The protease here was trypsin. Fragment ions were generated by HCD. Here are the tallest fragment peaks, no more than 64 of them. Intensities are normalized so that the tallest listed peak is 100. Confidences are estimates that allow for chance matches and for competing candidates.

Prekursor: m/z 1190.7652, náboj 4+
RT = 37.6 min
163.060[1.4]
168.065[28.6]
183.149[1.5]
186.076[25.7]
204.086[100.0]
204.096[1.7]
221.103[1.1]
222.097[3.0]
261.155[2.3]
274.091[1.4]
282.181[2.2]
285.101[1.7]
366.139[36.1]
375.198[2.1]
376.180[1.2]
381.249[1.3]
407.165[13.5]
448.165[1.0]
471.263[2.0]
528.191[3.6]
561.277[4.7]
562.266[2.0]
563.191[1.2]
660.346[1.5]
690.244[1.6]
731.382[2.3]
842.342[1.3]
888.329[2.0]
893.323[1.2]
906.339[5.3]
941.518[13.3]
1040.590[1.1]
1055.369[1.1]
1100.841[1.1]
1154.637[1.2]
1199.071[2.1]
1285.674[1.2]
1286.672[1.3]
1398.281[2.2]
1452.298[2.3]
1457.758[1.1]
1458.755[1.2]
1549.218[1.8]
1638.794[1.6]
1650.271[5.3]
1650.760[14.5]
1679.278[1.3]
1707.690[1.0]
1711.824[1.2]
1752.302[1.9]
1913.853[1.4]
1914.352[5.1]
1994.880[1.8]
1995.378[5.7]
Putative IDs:
- M[+15.9949]HYDQSQPPYYN[+1663.6082]VTAMNVPIAVWNGGK | 90%
Modified residues: oxidation on M1 and an N-glycan of composition HexNAc5Hex4 on N12 | Calculated monoisotopic mass: 4759.0351 Da | Mass error: -0.7 ppm | Share of listed intensity explained: 86% | Precursor neutral mass: 4759.032 Da
Peak assignments: {"HexNAc oxonium": 204.086, "HexHexNAc oxonium": 366.139, "HexNAc-2H2O oxonium": 168.065, "HexNAc-H2O oxonium": 186.076, "Y1^2+ isotope": 1650.760, "y9": 941.518, "Y5^2+ isotope": 1995.378, "b7": 906.339, "Y1^2+": 1650.271, "Y4^2+ isotope": 1914.352, "y5": 561.277, "Hex2HexNAc oxonium": 528.191, "y7": 731.382, "y3": 261.155, "internal PIA": 282.181, "y4": 375.198, "y9^2+": 471.263, "b7-H2O": 888.329, "Y5^2+": 1994.880, "b2": 285.101, "y6": 660.346, "Y4^2+": 1913.853, "b7-CH4SO": 842.342, "y12 isotope": 1286.672, "internal VPIA": 381.249, "y12": 1285.674, "y11": 1154.637, "b4": 563.191, "y14 isotope": 1458.755, "y10": 1040.590, "b2-CH4SO": 221.103, "y14": 1457.758, "b3": 448.165}